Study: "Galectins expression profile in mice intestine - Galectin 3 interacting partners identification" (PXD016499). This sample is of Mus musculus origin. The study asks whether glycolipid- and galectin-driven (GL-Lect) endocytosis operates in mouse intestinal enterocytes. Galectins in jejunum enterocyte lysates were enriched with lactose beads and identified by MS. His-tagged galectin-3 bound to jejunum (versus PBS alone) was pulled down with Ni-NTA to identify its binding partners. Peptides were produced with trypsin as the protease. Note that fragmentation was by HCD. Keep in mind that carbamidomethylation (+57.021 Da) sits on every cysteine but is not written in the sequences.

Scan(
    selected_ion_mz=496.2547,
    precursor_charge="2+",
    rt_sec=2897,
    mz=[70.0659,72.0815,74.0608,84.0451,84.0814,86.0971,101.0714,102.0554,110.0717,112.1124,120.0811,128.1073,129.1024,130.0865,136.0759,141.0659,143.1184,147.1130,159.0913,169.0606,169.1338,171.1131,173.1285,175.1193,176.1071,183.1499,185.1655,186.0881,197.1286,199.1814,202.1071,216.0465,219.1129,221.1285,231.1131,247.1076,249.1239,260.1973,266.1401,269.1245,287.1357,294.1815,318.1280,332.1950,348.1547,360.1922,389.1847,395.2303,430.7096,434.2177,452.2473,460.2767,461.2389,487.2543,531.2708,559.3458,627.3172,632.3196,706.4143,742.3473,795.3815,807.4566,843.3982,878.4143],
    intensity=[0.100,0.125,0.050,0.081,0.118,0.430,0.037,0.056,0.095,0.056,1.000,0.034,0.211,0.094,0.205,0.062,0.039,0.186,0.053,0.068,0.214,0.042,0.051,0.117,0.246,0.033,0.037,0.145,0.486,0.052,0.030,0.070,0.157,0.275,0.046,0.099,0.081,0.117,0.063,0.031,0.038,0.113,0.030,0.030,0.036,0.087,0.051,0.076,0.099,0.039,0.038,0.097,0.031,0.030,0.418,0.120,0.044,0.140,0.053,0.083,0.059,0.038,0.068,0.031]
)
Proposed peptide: [Delta:H(2)C(2)]-LGYTPVCR
Assignment confidence: 80%
Also possible: none in contention
Precursor neutral mass: 990.495 Da
Matched peaks: {"y(1)": 175.1193, "y(3)": 434.2177, "y(4)": 531.2708, "y(4) 2+": 266.1401, "y(5)": 632.3196, "y(6)": 795.3815, "b(2)": 197.1286, "b(3)": 360.1922, "b(4)": 461.2389, "a(1)": 112.1124, "a(2)": 169.1338, "a(3)": 332.1950, "p-H2O 2+": 487.2543, "immonium P": 70.0659, "immonium V": 72.0815, "immonium T": 74.0608, "immonium L/I": 86.0971, "immonium Y": 136.0759}